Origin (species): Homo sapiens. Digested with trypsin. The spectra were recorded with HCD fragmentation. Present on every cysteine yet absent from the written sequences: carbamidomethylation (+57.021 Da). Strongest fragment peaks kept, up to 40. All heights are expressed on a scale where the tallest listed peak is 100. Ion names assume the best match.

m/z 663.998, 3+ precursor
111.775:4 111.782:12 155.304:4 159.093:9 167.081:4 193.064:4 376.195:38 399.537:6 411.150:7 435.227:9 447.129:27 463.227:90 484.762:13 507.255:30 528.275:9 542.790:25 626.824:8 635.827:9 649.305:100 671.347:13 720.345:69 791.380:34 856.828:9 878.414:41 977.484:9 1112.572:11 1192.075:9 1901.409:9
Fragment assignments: 159.093: W immonium, 376.195: y4, 463.227: y5, 507.255: b10++, 626.824: b13-H2O++, 635.827: b13++, 649.305: y6, 671.347: b14++, 720.345: y7, 791.380: y8, 878.414: y9, 977.484: y10, 1112.572: b11
Top hit: SGPSLRKDGDVSAAWSGSGR
Assignment confidence: very likely
Modified residues: none
Formula: C82H132N28O30
Calculated mass: 1988.9664 Da
Bonds covered: 7 of 19
Residues whose order the peaks leave open: S1-D10, G17-R20